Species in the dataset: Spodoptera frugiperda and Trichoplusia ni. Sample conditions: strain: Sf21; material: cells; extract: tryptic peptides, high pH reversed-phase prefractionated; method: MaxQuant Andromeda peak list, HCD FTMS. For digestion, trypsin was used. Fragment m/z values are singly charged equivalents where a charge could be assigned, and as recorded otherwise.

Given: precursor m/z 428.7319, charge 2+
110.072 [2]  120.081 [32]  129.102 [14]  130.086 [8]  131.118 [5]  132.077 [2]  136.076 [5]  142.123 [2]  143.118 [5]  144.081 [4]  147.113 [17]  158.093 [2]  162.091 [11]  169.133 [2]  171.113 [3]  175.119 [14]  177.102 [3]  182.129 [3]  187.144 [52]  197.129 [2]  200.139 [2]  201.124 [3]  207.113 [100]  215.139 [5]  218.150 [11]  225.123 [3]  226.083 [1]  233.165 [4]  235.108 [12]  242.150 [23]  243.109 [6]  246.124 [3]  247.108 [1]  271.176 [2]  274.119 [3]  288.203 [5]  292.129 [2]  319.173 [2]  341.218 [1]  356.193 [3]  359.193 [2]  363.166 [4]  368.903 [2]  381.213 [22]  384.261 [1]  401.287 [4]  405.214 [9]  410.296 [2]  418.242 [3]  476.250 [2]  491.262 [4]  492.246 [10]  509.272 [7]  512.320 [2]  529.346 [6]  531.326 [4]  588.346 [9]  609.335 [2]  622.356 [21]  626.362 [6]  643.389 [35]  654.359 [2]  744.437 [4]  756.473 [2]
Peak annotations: a2 at 207.113, imm. F at 120.081, internal LQ at 242.150, y3 at 381.213, y5 at 622.356, y1 at 147.113, y1-H2O at 129.102, b2 at 235.108, y2 at 218.150, y4-NH3 at 492.246, internal LQY at 405.214, y1-NH3 at 130.086, y4 at 509.272, imm. Y at 136.076, y4-H2O at 491.262, internal QYA at 363.166, y2-NH3 at 201.124, y2-H2O at 200.139, internal QY at 292.129, b4 at 476.250
Best candidate: SFLQYAK, 0.95
Mods: none
Theoretical neutral mass: 855.4491 Da
Explained intensity: 56%
Bond coverage: 5 of 6
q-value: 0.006
Neutral mass: 855.449 Da
Order not shown by the fragments: S1-F2